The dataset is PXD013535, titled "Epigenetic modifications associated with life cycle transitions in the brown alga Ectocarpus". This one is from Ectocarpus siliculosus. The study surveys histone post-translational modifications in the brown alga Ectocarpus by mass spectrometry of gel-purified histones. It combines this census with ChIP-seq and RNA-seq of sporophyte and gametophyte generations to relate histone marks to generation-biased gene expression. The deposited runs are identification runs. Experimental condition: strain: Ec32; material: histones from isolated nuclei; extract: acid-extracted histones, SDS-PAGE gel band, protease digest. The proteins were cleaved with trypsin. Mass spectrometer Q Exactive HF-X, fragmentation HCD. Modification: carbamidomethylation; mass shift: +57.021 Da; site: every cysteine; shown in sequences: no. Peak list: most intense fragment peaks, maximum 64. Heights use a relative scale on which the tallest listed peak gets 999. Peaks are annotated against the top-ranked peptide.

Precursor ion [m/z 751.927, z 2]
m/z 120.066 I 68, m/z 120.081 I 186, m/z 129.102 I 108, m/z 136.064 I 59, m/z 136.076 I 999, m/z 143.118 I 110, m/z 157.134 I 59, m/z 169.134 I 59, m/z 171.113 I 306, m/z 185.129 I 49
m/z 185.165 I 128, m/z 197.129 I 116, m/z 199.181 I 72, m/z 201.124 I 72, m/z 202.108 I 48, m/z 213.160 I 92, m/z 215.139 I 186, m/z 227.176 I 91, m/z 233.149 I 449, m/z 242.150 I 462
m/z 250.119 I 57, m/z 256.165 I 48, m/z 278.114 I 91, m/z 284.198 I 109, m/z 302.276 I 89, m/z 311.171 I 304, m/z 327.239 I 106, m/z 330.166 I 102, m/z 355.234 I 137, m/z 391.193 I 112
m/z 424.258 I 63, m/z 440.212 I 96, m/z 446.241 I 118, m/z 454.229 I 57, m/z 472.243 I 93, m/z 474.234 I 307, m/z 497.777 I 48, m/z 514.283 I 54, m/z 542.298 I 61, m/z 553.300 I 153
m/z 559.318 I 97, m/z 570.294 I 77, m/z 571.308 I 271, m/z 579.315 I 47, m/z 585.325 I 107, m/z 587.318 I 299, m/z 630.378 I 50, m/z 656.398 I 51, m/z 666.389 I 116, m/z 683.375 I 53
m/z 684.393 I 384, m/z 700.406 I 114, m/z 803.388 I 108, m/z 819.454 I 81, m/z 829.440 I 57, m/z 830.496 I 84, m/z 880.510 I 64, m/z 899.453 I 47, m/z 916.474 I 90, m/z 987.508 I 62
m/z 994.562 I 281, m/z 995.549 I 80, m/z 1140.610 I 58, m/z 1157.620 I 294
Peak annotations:
120.066,y1
136.076,immonium Y
143.118,a2
157.134,AL-28 internal
169.134,PV-28 internal
171.113,b2
185.129,AL internal
197.129,PV internal
199.181,IL-28 internal
201.124,LS internal
215.139,y2-18
227.176,IL internal
233.149,y2
242.150,b3
250.119,NY-28 internal
256.165,AAL internal
278.114,NY internal
311.171,PVN internal
327.239,a4
330.166,LSE internal
355.234,b4
424.258,b5-18
474.234,PVNY internal
553.300,b6-18
571.308,b6
587.318,PVNYI internal
656.398,a7
684.393,b7
700.406,PVNYIL internal
819.454,y7
880.510,b9
994.562,b10
1157.620,b11
Candidate: VAALSELPVNYILT [high, 99%]
Mods: none
Molecular formula: C70H115N15O21
Share of listed intensity explained: 71%
Bonds covered: 10 of 13
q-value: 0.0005
Organism: Ectocarpus siliculosus
Precursor neutral mass: 1501.839 Da
Order taken from the database: V1-A2, S5-E6, P8-V9